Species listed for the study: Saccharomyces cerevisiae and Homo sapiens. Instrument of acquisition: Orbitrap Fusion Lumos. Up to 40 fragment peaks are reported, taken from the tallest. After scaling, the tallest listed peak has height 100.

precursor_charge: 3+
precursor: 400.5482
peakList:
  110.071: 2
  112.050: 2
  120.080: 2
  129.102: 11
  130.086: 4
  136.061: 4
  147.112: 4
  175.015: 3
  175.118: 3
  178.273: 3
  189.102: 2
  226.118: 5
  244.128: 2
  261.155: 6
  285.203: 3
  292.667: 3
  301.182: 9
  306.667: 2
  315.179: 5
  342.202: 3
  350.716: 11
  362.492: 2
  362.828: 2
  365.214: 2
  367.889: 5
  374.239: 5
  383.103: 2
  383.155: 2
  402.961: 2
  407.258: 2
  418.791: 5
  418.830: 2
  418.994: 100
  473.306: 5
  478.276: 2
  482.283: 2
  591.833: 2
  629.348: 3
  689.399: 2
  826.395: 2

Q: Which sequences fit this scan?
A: RKQS(+79.97)FVLNK (prob. 99%)

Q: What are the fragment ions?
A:
120.080	imm(F)
129.102	y1-H2O
130.086	y1-NH3
147.112	y1
244.128	y2-NH3
261.155	y2
285.203	b2
315.179	b5-H3PO4 2+
367.889	p-H3PO4 3+
374.239	y3
473.306	y4
478.276	b8-H3PO4 2+
482.283	b4-H3PO4
629.348	b5-H3PO4
689.399	y6-H3PO4
826.395	b6

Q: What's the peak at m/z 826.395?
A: The peak at m/z 826.395 comes from b6, that is, the first 6 residues (RKQSFV), charge 1+.

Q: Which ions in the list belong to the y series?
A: y1, y2, y3 and y4.

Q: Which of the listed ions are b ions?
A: b2 and b6.